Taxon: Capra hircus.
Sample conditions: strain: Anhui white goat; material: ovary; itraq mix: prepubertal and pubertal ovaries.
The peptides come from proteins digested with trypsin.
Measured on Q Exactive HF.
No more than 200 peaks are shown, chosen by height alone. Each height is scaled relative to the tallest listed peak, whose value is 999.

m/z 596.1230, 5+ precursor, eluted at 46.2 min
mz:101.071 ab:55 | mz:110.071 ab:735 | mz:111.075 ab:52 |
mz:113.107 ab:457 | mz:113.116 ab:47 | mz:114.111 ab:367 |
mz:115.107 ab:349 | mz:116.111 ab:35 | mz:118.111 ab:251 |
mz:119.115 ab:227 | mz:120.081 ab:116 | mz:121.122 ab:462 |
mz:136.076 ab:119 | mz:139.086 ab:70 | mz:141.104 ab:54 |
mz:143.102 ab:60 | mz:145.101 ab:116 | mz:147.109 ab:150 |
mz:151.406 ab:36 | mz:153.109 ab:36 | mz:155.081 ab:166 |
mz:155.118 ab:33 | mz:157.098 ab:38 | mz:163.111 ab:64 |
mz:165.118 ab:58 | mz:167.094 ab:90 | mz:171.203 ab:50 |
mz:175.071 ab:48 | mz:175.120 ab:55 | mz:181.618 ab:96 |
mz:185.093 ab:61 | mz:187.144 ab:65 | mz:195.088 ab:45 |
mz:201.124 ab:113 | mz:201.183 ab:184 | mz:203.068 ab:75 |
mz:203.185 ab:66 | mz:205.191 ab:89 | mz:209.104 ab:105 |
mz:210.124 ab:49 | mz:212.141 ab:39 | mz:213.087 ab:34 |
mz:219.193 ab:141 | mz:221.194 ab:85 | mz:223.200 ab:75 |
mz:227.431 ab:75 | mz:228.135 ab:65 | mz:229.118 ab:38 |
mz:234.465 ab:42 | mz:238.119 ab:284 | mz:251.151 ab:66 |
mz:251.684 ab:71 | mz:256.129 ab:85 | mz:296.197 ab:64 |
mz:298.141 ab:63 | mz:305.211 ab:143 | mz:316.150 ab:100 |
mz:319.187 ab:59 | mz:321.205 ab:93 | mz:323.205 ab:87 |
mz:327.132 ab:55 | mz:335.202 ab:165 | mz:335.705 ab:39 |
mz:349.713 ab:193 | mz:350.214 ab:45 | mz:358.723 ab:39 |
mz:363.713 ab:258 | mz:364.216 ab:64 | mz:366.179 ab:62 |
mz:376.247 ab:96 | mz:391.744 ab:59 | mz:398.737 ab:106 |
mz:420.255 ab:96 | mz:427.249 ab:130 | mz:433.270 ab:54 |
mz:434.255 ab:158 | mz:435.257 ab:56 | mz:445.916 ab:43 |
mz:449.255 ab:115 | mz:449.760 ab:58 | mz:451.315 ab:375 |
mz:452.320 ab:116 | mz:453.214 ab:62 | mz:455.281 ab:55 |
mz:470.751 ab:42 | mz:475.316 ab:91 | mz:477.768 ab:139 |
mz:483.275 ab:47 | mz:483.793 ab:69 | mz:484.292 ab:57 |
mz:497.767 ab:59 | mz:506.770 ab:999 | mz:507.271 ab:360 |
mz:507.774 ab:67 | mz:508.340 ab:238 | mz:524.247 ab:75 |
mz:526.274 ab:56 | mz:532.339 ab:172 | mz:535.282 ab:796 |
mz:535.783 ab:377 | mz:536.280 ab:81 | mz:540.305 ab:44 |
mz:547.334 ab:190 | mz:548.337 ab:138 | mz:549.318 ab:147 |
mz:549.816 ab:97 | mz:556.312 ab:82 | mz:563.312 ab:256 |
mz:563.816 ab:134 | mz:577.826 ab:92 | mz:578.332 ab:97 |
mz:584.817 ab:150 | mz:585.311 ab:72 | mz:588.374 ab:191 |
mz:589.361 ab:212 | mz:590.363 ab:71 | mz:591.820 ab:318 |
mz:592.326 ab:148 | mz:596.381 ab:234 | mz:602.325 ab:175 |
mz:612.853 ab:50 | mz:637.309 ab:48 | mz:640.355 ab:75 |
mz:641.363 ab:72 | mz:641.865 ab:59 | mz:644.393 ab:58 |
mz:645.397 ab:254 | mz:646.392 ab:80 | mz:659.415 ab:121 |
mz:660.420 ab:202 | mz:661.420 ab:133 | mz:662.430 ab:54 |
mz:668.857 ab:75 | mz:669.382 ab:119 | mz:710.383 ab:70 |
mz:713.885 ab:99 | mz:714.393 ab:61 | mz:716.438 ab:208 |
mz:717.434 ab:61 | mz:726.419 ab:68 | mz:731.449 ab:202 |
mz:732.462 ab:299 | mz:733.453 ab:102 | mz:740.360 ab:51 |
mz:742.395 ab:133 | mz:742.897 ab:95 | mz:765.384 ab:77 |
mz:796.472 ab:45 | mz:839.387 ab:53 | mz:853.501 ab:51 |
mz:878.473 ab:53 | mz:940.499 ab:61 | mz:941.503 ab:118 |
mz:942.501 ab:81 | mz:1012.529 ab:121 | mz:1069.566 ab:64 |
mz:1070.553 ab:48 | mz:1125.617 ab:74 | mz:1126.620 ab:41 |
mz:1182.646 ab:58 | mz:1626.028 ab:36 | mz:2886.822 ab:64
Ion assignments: y1+ = 451.315, y2+ = 588.374, y3+ = 659.415, y4+ = 796.472, y4++ = 398.737, y5++ = 455.281, y7++ = 556.312, y8++ = 612.853, y10++ = 713.885, b1+ = 376.247, b2+ = 475.316, b3+ = 532.339, b4+ = 726.419, b4++ = 363.713, b5++ = 420.255, b6++ = 477.768, b7+ = 1069.566, b7++ = 535.282, b8+ = 1182.646, b8++ = 591.820, b9++ = 640.355, b10++ = 668.857, b7-H2O++ = 526.274, b11-H2O++ = 710.383, internal PGT-H2O = 238.119, internal PGT = 256.129, internal LSD-H2O = 298.141, internal LSD = 316.150, internal DLH = 366.179, imm H = 110.071, whole tag = 305.211, tag reporter = 113.107, tag reporter = 113.116, tag reporter = 114.111, tag reporter = 115.107, tag reporter = 116.111, tag reporter = 118.111, tag reporter = 119.115, tag reporter = 121.122, imm H isotope = 111.075, b4++ isotope = 364.216, y1+ isotope = 452.320, b7++ isotope = 535.783, b7++ 2nd isotope = 536.280, b8++ isotope = 592.326, y10++ isotope = 714.393
First choice: [iTRAQ8plex]-AVGH[Carbamidomethyl]LDDLPGTLSDLSDLHAHK[iTRAQ8plex] (prob. 0.50); or [iTRAQ8plex]-AVGHLDDLPGTLSDLSDLHAH[Carbamidomethyl]K[iTRAQ8plex] (prob. 0.10)
The fragments leave the site open.
Neutral mass: 2975.579 Da